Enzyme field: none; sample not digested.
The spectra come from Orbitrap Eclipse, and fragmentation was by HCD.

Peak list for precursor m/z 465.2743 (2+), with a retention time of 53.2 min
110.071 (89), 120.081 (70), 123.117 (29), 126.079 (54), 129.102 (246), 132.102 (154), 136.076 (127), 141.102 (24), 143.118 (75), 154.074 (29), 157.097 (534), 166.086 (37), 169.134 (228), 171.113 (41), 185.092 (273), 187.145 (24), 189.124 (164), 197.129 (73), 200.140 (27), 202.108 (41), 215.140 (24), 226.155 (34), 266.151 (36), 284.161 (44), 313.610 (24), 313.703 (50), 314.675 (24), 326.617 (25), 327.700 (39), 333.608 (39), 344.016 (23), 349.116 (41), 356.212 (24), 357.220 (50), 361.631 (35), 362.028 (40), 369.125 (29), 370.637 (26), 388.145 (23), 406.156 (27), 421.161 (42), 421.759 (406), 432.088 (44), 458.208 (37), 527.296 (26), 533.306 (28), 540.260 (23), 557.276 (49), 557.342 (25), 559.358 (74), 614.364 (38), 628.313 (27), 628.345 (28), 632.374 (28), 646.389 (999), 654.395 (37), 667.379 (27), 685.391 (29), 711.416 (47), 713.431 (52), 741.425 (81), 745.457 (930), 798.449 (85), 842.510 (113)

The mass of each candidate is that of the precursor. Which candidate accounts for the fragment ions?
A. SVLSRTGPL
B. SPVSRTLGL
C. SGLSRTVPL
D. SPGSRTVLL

Pick B, SPVSRTLGL.

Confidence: near certain
Peak identities: 132.102 -> y1 | 157.097 -> a2 | 169.134 -> int(PV-CO) | 171.113 -> y2-H2O | 185.092 -> b2 | 187.145 -> int(TL-CO) | 189.124 -> y2 | 197.129 -> int(PV) | 215.140 -> int(TL) | 266.151 -> b3-H2O | 284.161 -> b3 | 314.675 -> b6^2+ | 421.759 -> y8^2+ | 527.296 -> b5 | 559.358 -> y5 | 628.345 -> b6 | 646.389 -> y6 | 654.395 -> int(PVSRTL) | 713.431 -> a7 | 741.425 -> b7 | 745.457 -> y7 | 798.449 -> b8 | 842.510 -> y8